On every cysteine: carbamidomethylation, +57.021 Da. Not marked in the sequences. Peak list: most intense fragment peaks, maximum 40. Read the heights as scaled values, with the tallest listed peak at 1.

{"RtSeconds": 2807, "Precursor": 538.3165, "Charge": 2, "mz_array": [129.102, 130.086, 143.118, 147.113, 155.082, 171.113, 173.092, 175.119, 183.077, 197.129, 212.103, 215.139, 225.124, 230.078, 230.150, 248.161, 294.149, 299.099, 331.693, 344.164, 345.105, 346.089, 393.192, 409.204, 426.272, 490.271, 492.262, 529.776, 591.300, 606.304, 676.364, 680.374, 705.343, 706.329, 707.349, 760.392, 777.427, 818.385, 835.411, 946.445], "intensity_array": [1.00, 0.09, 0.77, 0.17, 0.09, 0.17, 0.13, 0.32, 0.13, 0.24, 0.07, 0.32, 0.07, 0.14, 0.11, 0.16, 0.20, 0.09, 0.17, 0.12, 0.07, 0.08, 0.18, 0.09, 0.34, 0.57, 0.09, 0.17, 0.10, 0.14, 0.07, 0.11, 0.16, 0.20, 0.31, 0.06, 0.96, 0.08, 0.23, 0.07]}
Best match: GLKPSGVYVR [0.90]
Elemental formula: C49H82N14O13 | Precursor mass error: -0.1 ppm | Share of listed intensity explained: 32% | Cleavages seen: 4 of 9 | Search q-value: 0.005 | Protein match: Divergent AAA domain protein (HMPREF0397_0989, D5RCQ4) | Measured neutral mass: 1074.618 Da
Assigned peaks: 143.12 a2, 171.11 b2, 175.12 y1, 426.27 int(LKPS), 680.37 y6, 760.39 y7-NH3, 777.43 y7
Probably co-isolated: EIQTNVSMR, 2+, precursor 539.27. Ions: 393.19 y3, 492.26 y4, 606.30 y5, 707.35 y6, 835.41 y7

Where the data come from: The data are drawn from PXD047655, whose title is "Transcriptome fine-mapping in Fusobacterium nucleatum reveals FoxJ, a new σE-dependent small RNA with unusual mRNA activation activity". Species sampled: Fusobacterium nucleatum subsp. nucleatum ATCC 23726. The sample: strain: ATCC 23726; material: cells; genome: NZ_CP028109.1. The protease here was trypsin. Peptides were fragmented with HCD and the spectra were recorded on Orbitrap Fusion.